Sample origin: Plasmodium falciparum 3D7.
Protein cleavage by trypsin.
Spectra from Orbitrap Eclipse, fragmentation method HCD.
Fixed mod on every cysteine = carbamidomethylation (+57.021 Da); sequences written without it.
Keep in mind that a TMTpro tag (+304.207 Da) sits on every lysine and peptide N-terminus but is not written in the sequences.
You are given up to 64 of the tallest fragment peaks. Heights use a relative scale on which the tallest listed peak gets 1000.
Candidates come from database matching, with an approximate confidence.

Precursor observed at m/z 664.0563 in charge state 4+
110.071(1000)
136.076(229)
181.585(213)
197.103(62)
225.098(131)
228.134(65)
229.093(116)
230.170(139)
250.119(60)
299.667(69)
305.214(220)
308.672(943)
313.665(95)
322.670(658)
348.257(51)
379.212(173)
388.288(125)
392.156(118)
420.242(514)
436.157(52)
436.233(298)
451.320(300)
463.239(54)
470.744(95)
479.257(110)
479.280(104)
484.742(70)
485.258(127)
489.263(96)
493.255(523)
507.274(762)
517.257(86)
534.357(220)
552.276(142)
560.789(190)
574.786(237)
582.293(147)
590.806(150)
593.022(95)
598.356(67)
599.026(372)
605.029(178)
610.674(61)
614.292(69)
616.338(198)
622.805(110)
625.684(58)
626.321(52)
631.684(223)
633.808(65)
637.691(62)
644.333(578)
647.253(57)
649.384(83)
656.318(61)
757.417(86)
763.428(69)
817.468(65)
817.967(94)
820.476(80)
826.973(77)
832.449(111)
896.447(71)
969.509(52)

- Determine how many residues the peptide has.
  Its length is 16 residues.

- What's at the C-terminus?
  K, lysine.

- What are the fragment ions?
  451.320 y1 +K | 598.356 y2 +M(ox) | 420.242 b1 +D | 507.274 b2 +S | 644.333 b3 +H | 322.670 b3^2 | 757.417 b4 +L | 379.212 b4^2 | 436.233 b5^2 +N | 493.255 b6^2 +N | 574.786 b7^2 +Y | 656.318 b8^2 +Y | 534.357 y2-CH4SO | 649.384 y3-CH4SO | 763.428 y4-CH4SO | 896.447 y5-H3PO4 | 517.257 y6-H3PO4^2 | 622.805 y8-H3PO4^2 | 489.263 b2-H2O | 626.321 b3-H2O | 313.665 b3-H2O^2 | 484.742 b6-NH3^2 | 479.280 a2 | 616.338 a3 | 197.103 internal SH-CO | 225.098 internal SH | 228.134 internal LN | 229.093 internal NN | 392.156 internal NNY | 110.071 imm(H) | 136.076 imm(Y) | 305.214 intact tag

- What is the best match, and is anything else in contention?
  DSHLNNYYPNHS(ph)NDM(ox)K, 99%

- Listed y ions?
  y1 and y2.

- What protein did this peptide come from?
  Uncharacterized protein (PF3D7_0723400, Q8IBL9), residues 275 to 290.

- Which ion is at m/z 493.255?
  You are looking at b6^2 at m/z 493.255, which corresponds to the first 6 residues (DSHLNN), charge 2+.

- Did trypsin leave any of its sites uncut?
  Zero missed sites.